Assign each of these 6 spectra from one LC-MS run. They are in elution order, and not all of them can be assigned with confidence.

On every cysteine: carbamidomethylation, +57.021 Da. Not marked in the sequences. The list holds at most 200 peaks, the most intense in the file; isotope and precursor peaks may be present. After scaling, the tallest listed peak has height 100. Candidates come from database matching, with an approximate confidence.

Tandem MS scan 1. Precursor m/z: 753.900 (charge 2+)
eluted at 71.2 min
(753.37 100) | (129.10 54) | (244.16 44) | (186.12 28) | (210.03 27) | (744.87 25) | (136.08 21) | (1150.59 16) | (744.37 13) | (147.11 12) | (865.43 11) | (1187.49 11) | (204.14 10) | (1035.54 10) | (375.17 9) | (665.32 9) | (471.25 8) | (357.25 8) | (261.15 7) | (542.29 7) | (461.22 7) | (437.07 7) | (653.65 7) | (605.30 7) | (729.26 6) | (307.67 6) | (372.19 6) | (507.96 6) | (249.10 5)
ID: GLGKDAVTVFEQNK isolated at M+1
Match confidence: near certain, 99%
Protein match: Eukaryotic translation initiation factor 2A (eif-2A, Q19052)
Taxon: Caenorhabditis elegans
Neutral mass: 1505.785 Da (M+1 peak)
Annotated peaks: 129.10 = y1-H2O, 147.11 = y1, 261.15 = y2, 372.19 = y3-NH3, 471.25 = b5, 542.29 = b6, 665.32 = y5, 865.43 = y7, 1035.54 = y9, 1150.59 = y10

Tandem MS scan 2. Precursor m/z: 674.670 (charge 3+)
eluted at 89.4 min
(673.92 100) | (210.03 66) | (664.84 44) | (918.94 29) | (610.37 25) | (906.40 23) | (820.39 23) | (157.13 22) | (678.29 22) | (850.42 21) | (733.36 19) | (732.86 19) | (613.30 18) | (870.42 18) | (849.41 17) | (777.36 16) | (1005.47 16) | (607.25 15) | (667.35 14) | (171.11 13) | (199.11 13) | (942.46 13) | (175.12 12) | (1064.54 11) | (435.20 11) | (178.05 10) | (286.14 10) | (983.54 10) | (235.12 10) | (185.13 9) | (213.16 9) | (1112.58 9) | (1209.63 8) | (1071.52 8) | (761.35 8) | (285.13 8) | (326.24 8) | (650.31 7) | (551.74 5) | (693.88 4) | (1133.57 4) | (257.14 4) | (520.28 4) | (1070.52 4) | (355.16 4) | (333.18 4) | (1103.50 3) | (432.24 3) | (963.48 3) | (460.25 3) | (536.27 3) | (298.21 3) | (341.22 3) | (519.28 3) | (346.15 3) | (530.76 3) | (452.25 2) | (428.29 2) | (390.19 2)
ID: ALPTSSPSFKVEVAGDMER isolated at M+1
Match confidence: near certain, 99%
Protein match: Malate dehydrogenase (CELE_VF13D12L.3, G5EDW8)
Taxon: Caenorhabditis elegans
Neutral mass: 2020.988 Da (M+1 peak)
Annotated peaks: 157.13 = a2, 175.12 = y1, 185.13 = b2, 286.14 = PTS internal, 435.20 = y3, 452.25 = b5-H2O, 460.25 = PSFK internal, 607.25 = y5, 678.29 = y6, 732.86 = y13++, 733.36 = y13++ 13C, 777.36 = y7, 850.42 = b17-H2O++, 870.42 = y16++, 906.40 = y8, 918.94 = y17++, 1005.47 = y9, 1133.57 = y10

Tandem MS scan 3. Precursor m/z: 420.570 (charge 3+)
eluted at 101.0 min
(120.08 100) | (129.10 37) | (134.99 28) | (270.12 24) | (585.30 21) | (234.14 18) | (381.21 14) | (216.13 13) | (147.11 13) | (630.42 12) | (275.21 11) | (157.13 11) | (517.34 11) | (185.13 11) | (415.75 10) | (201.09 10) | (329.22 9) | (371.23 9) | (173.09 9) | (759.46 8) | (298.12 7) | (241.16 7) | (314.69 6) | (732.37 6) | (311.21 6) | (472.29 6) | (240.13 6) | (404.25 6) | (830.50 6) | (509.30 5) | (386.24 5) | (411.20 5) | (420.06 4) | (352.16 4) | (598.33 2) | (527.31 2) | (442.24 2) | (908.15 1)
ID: EWLAEIIEKK isolated at M+1
Match confidence: near certain, 99%
Protein match: CHK kinase-like domain-containing protein (C29F7.2, O17621)
Taxon: Caenorhabditis elegans
Neutral mass: 1258.688 Da (M+1 peak)
Annotated peaks: 129.10 = y1-H2O, 147.11 = y1, 275.21 = y2, 298.12 = b2-H2O, 371.23 = y6-H2O++, 386.24 = y3-H2O, 404.25 = y3, 411.20 = b3-H2O, 415.75 = y7++, 472.29 = y8++, 517.34 = y4, 630.42 = y5, 759.46 = y6, 830.50 = y7

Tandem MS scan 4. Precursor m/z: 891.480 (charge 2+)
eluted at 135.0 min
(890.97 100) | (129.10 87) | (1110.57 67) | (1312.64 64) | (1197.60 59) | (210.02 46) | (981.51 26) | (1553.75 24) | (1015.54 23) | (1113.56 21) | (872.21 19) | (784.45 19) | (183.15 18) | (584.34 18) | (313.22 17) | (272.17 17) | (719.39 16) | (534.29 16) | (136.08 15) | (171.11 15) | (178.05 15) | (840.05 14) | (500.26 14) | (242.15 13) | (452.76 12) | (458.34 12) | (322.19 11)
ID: KVAAVDSPSFVMNLFR isolated at M+1
Match confidence: very likely, 90%
Protein match: Very long-chain specific acyl-CoA dehydrogenase, mitochondrial (acdh-12, Q19057)
Taxon: Caenorhabditis elegans
Neutral mass: 1780.945 Da (M+1 peak)
Annotated peaks: 242.15 = VAA internal, 322.19 = y2, 584.34 = b6, 890.97 = precursor++, 1110.57 = y9, 1197.60 = y10, 1312.64 = y11, 1553.75 = y14

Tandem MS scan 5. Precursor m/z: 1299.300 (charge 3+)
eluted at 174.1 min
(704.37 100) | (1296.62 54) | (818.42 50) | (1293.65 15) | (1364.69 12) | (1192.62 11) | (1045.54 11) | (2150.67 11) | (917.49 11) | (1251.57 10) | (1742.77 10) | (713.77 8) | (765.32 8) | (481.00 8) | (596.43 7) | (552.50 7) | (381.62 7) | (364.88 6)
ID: ELGLHQENDLFPIDNTLSMEYAATFQVNPPTAYR isolated at M+1
Match confidence: toss-up, 55%
Other possibilities: ELGLHQENDLFPIDN(deam)TLSMEYAATFQVNPPTAYR - long shot, 5%
Neutral mass: 3894.878 Da (M+1 peak)
Annotated peaks for the leading candidate: 704.37 = y6, 818.42 = y7, 917.49 = y8, 1045.54 = y9, 1192.62 = y10, 1293.65 = y11, 1296.62 = b11, 1364.69 = y12

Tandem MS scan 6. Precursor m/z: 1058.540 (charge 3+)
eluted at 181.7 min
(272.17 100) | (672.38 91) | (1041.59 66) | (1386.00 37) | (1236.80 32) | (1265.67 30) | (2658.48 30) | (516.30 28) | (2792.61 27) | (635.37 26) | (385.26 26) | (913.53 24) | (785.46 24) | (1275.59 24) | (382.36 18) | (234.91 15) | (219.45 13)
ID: VATNPNFDGKLVDIENEFQQQLGVMIPR isolated at M+1
Match confidence: toss-up, 40%
Other possibilities: VATNPNFDGKLVDIEN(deam)EFQQQLGVMIPR - long shot, 20%; VATN(deam)PNFDGKLVDIENEFQQQLGVMIPR - long shot, 15%; VATNPN(deam)FDGKLVDIENEFQQQLGVMIPR - long shot, 15%
Protein match: GB1/RHD3-type G domain-containing protein (atln-1, Q9BMU4)
Taxon: Caenorhabditis elegans
Neutral mass: 3172.598 Da (M+1 peak)
Annotated peaks for the leading candidate: 272.17 = y2, 385.26 = y3, 516.30 = y4, 672.38 = y6, 785.46 = y7, 913.53 = y8, 1041.59 = y9

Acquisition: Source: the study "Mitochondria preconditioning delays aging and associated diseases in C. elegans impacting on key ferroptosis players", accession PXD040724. Derived from Caenorhabditis elegans. Digestion of the proteins employed trypsin. The spectra were recorded on Q Exactive.